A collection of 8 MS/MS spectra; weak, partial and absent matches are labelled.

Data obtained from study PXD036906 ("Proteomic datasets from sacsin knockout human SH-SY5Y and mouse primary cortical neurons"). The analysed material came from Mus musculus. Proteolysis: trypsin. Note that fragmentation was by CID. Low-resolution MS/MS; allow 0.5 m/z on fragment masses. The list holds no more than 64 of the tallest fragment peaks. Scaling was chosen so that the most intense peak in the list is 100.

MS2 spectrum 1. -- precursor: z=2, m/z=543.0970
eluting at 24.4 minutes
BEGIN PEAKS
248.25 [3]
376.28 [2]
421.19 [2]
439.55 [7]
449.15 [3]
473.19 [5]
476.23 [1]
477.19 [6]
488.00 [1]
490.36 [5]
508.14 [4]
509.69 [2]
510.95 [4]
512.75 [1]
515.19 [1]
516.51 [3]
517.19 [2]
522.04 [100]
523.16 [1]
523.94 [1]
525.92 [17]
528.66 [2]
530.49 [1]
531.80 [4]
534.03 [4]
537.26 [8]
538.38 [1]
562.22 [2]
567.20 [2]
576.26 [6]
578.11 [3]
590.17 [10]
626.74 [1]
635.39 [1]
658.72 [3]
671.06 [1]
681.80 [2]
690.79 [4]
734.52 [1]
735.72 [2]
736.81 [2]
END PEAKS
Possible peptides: unassigned
Observed mass: 1084.179 Da

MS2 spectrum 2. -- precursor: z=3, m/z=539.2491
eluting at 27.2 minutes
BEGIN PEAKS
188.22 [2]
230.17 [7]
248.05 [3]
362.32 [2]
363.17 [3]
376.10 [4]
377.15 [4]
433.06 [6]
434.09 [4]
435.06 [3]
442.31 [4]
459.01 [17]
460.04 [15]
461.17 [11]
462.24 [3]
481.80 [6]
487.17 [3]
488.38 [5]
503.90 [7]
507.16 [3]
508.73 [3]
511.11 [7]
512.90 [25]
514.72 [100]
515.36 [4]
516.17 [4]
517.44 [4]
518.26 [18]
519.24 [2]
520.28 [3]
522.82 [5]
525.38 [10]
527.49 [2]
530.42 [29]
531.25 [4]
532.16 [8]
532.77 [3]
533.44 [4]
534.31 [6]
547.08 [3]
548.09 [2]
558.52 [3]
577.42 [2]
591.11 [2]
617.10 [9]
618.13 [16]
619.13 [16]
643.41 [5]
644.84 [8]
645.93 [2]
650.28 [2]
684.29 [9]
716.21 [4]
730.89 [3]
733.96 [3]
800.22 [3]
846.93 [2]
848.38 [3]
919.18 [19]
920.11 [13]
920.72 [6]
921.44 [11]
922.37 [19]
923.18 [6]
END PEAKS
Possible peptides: unidentified
Observed mass: 1614.725 Da

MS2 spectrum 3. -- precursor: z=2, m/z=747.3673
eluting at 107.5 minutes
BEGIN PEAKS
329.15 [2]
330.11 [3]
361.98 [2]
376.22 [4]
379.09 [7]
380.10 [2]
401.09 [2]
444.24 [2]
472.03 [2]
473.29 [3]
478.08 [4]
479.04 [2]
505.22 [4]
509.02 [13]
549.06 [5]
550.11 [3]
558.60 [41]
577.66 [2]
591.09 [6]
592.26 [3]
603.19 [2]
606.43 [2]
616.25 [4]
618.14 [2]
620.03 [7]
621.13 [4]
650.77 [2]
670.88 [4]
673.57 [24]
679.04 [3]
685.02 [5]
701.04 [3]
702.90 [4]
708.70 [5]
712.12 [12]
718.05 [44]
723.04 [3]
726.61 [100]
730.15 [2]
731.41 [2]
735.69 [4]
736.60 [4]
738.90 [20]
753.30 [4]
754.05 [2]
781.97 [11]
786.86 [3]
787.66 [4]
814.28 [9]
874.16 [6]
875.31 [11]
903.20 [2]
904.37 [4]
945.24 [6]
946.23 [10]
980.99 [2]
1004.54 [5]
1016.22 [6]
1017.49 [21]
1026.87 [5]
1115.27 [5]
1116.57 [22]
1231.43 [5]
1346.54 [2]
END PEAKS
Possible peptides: not identified
Observed mass: 1492.720 Da

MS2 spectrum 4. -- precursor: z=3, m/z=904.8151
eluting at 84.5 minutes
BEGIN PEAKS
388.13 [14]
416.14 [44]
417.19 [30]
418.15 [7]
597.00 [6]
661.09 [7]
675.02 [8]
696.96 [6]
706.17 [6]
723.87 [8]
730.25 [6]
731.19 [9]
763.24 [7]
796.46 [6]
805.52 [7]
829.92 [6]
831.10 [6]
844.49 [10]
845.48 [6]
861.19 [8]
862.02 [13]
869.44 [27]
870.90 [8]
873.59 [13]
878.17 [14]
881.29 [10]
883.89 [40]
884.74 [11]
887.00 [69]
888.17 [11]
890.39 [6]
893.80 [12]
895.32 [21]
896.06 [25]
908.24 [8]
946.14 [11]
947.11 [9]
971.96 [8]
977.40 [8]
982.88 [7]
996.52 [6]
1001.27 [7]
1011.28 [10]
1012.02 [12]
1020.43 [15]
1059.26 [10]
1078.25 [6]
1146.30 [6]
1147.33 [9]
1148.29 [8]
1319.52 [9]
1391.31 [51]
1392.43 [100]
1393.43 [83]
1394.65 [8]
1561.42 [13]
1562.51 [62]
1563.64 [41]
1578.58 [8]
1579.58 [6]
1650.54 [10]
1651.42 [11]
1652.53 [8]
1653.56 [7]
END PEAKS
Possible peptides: unassigned
Observed mass: 2711.423 Da

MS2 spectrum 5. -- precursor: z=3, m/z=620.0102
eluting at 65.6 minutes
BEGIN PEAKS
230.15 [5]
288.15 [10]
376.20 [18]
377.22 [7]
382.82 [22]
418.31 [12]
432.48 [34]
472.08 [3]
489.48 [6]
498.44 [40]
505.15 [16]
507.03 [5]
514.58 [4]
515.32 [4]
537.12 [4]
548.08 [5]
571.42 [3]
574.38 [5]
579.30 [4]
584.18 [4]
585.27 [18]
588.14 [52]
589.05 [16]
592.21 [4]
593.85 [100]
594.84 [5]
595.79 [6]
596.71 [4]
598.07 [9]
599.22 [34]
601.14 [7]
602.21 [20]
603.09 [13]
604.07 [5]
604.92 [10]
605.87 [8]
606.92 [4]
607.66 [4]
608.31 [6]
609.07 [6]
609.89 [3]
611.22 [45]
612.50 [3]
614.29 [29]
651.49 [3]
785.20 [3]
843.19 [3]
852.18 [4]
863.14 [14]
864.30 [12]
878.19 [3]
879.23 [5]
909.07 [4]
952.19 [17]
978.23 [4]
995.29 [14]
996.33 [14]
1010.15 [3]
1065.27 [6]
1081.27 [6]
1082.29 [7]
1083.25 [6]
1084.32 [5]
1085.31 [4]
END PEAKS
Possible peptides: no confident match
Observed mass: 1857.009 Da

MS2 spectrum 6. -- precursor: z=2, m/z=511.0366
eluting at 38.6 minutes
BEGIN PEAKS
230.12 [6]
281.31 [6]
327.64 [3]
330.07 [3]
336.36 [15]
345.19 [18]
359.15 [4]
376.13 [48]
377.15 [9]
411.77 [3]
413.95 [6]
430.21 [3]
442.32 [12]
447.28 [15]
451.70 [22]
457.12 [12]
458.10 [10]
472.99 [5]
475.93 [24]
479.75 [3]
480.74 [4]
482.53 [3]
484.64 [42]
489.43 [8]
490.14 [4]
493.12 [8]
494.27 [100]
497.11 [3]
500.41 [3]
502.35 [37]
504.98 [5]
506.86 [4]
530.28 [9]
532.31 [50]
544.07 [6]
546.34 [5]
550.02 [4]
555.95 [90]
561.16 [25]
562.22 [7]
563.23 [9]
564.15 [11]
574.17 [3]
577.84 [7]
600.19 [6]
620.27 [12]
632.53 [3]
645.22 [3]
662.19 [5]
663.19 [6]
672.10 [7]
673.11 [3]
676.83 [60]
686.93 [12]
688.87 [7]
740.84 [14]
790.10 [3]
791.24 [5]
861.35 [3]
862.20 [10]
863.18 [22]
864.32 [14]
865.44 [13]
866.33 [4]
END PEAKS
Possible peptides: no reliable match
Observed mass: 1020.059 Da

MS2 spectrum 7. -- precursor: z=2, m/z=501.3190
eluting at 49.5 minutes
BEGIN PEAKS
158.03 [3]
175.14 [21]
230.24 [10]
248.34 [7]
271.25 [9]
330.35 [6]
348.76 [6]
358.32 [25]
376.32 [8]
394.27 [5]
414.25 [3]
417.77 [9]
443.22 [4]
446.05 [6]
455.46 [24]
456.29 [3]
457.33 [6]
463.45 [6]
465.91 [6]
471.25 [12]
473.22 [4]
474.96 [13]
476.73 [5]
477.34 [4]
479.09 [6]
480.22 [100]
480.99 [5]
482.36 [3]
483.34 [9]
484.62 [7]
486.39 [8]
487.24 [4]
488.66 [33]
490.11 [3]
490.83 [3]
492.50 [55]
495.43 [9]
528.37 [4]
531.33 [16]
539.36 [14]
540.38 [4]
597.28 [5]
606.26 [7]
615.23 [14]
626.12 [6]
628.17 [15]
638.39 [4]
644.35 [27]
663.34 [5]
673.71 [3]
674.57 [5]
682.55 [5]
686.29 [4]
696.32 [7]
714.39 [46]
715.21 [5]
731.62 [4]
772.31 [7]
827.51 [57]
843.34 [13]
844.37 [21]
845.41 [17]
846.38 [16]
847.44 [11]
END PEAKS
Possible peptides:
1. (tmt)-QIGSVIR (prob. 0.85)
Observed mass: 1000.623 Da
Ion assignments:
158.03	y1-NH3
175.14	y1
358.32	b1
443.22	a2
457.33	y4-NH3
471.25	b2
492.50	precursor-H2O++
528.37	b3
531.33	y5
597.28	b4-H2O
615.23	b4
644.35	y6
696.32	b5-H2O
714.39	b5
715.21	b5 13C
827.51	b6

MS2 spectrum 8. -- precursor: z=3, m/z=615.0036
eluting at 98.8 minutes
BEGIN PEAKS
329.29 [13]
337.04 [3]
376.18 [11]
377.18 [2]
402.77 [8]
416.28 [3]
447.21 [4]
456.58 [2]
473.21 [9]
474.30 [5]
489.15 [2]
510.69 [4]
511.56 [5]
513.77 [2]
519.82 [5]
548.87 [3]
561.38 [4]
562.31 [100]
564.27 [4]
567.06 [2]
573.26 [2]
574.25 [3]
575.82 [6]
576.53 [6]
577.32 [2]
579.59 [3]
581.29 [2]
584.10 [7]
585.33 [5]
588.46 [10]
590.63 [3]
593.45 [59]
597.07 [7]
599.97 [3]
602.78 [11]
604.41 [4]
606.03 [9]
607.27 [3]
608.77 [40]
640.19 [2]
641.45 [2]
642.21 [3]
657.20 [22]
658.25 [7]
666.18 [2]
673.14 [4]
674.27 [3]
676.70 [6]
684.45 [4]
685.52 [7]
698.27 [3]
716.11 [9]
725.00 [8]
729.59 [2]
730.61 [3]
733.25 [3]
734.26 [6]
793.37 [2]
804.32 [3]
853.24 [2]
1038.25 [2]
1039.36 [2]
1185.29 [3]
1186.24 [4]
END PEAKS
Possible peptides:
1. (tmt)-RSPSFDTSTATSK(tmt) (prob. 0.50)
Observed mass: 1841.989 Da
Ion assignments:
329.29	b4++
376.18	y1
377.18	y1 13C
473.21	b2
510.69	b7++
564.27	y3
593.45	y9++
608.77	precursor-H2O+++
657.20	b4
658.25	b4 13C
734.26	b12++
804.32	b5
1039.36	y8